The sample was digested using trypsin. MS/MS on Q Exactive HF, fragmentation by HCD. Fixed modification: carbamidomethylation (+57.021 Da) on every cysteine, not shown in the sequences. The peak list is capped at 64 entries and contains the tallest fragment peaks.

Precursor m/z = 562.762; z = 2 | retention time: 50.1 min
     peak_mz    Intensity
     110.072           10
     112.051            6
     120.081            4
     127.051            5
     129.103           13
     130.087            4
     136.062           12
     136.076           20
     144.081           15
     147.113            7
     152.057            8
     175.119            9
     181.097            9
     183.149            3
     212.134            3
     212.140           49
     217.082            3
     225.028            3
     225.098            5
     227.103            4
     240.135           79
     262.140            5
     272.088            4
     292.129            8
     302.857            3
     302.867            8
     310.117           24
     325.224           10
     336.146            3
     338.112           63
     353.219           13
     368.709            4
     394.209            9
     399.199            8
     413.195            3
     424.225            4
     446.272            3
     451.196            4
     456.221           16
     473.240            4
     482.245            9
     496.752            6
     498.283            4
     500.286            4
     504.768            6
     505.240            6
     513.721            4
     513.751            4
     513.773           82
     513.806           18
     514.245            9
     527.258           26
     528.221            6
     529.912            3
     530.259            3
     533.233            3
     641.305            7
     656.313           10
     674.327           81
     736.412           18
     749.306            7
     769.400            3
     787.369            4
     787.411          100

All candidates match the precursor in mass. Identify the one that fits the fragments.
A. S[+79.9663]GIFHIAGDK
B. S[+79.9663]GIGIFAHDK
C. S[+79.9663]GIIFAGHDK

Option C: S[+79.9663]GIIFAGHDK. A count of matched b and y ions gives 6 for A, 7 for B and 11 for C.

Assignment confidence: 0.99
Peak labels: 110.072: immonium H; 120.081: immonium F; 127.051: b2-H3PO4; 129.103: y1-H2O; 130.087: y1-NH3; 147.113: y1; 225.028: b2; 240.135: b3-H3PO4; 262.140: y2; 310.117: a3; 338.112: b3; 353.219: b4-H3PO4; 394.209: y7++; 399.199: y3; 413.195: internal-FAGH; 451.196: b4; 456.221: y4; 500.286: b5-H3PO4; 513.773: precursor-H3PO4++; 527.258: y5; 656.313: y6-H2O; 674.327: y6; 769.400: y7-H2O; 787.411: y7